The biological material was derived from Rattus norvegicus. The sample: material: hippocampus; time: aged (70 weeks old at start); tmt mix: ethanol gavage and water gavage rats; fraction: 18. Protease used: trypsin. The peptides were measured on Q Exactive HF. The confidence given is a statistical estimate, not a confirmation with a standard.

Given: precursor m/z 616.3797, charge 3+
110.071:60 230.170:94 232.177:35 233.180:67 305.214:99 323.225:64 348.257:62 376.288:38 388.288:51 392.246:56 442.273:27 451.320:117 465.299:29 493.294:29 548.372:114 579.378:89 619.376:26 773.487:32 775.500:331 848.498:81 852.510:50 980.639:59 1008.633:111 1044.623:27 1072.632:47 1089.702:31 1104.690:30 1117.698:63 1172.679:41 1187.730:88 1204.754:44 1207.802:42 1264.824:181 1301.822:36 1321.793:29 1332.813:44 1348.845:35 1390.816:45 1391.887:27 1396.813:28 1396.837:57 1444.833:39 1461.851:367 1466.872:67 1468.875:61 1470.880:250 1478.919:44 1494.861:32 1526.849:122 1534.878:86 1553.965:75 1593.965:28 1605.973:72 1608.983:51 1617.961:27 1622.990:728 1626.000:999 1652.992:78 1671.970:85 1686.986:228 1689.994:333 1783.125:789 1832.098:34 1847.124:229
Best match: (+304.21)-STM(+15.99)K(+304.21)PVQK(+304.21)
Confidence: good
Close rivals: -
Precursor mass error: +0.3 ppm
Intensity explained: 18%
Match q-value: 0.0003
Source protein: Endoplasmic reticulum chaperone BiP (Hspa5, P06761)
Protein positions: 337-344
Interpreted peaks:
ion	m/z
y1 +K(+304.21)	451.320
y2 +Q	579.378
y4 +PV	775.500
y5 +K(+304.21)	1207.802
b1 +(+304.21)-S	392.246
b2 +T	493.294
b4 +M(+15.99)K(+304.21)	1072.632
b7 +PVQ	1396.813
y7-64	1391.887
b4-64	1008.633
b6-64	1204.754
b7-64	1332.813
a2	465.299
parent	1847.124
whole tag	305.214